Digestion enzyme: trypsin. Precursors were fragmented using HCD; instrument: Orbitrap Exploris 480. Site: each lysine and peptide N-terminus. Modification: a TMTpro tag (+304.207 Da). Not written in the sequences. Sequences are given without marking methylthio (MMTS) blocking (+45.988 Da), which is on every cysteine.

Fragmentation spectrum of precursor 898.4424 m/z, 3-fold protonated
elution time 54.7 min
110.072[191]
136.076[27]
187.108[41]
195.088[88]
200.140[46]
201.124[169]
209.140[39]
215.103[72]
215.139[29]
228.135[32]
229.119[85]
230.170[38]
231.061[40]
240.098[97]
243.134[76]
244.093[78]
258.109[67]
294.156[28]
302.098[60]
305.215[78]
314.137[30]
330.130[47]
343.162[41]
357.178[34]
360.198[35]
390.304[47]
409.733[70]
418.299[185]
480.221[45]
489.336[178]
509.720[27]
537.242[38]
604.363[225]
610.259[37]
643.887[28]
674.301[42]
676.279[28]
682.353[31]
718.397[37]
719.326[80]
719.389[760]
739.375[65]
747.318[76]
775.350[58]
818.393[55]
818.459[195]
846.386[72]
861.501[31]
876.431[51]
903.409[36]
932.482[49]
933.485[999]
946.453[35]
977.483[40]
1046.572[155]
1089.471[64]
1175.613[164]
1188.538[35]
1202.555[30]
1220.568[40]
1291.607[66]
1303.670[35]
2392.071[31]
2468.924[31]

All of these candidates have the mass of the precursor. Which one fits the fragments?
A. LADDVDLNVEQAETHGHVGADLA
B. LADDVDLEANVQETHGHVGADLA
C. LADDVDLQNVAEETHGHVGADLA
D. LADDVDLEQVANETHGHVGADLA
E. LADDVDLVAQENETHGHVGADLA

D: LADDVDLEQVANETHGHVGADLA. Count the b and y ions that match: 11 for A, 12 for B, 11 for C, 15 for D and 12 for E.

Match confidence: 99%
Identified fragments: 682.35 y7+, 739.38 y8+, 876.43 y9+, 977.48 y10+, 1220.57 y12+, 1291.61 y13+, 418.30 b1+, 489.34 b2+, 604.36 b3+, 719.39 b4+, 818.46 b5+, 933.49 b6+, 1046.57 b7+, 1175.61 b8+, 1303.67 b9+, 1202.56 y12-H2O+, 390.30 a1+, 187.11 int DV-CO, 195.09 int HG, 200.14 int QV-CO, 201.12 int DL-CO, 215.10 int DV, 215.14 int LE-CO, 228.14 int QV, 229.12 int DL, 231.06 int DD, 240.10 int EQ-H2O, 243.13 int LE, 244.09 int NE, 258.11 int EQ, 294.16 int GHV, 302.10 int ADD, 330.13 int DDV, 343.16 int VGAD, 357.18 int EQV, 110.07 imm. H, 305.22 intact tag